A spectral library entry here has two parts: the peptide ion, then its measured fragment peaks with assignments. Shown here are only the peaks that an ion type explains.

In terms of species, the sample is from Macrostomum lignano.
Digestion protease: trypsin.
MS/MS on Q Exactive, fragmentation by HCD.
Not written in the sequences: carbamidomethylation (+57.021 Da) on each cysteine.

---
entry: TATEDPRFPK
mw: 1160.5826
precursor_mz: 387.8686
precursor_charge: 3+
mz: [102.055,120.081,129.102,130.086,145.097,147.113,155.082,173.092,185.092,203.103,213.087,226.155,227.066,231.098,244.166,245.077,254.161,256.129,274.140,314.183,322.697,328.114,346.125,391.234,401.230,495.256,500.200,547.336,644.388]
intensity: [11,38,56,14,88,23,10,38,9,34,10,8,5,25,17,8,38,6,6,7,100,8,22,5,36,8,7,5,61]
ion: ["immonium E","immonium F","y1-H2O","y1-NH3","a2","y1","b2-H2O","b2","int(DP-CO)","int(TE-CO)","int(DP)","y2-H2O","int(ED-H2O)","int(TE)","y2","int(ED)","int(PR)","b3-H2O","b3","y5-NH3 2+","y5 2+","int(TED-H2O)","int(TED)","y3","int(PRF)","y8 2+","b5-H2O","y4","y5"]
Match probability: 99%

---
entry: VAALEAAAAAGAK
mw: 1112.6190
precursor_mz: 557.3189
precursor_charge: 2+
mz: [102.056,129.102,130.086,143.118,147.113,171.113,201.124,214.119,242.150,275.172,314.171,346.209,417.246,488.283,559.321,630.358,741.387,759.400,872.485,943.523]
intensity: [17,67,19,54,26,100,39,11,78,20,9,24,19,22,23,45,9,54,18,19]
ion: ["immonium E","y1-H2O","y1-NH3","a2","y1","b2","y2-NH3","int(AAA)","b3","y3","int(ALE)","y4","y5","y6","y7","y8","y9-H2O","y9","y10","y11"]
Match probability: 99%

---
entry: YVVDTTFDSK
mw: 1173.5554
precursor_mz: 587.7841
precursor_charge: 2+
mz: [120.081,129.102,130.087,136.076,147.113,215.103,216.134,234.145,235.144,249.123,263.139,290.146,349.172,364.150,496.241,597.291,698.338,813.359,912.433]
intensity: [14,25,3,100,4,3,3,14,70,2,15,13,8,3,6,3,6,6,11]
ion: ["immonium F","y1-H2O","y1-NH3","immonium Y","y1","int(VD)","y2-H2O","y2","a2","int(TF)","b2","y5-H2O 2+","y3","int(TFD)","y4","y5","y6","y7","y8"]
Match probability: 99%

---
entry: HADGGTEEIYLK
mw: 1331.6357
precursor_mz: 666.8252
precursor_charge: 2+
mz: [102.056,110.072,129.102,130.087,136.076,147.113,181.108,209.104,213.087,231.097,241.081,242.186,244.092,249.160,259.092,260.197,277.155,306.120,324.131,381.149,390.146,399.154,423.261,536.342,539.220,779.298,797.308,910.393,1073.448,1124.539]
intensity: [8,100,40,26,59,32,29,46,3,3,3,4,4,8,5,20,4,9,8,2,3,2,14,3,3,3,17,11,5,2]
ion: ["immonium E","immonium H","y1-H2O","y1-NH3","immonium Y","y1","a2","b2","int(TE-H2O)","int(TE)","int(EE-H2O)","y2-H2O","int(ADG)","int(IY-CO)","int(EE)","y2","int(IY)","b3-H2O","b3","b4","b8-H2O 2+","b8 2+","y3","y4","b6","b8-H2O","b8","b9","b10","y10"]
Match probability: 99%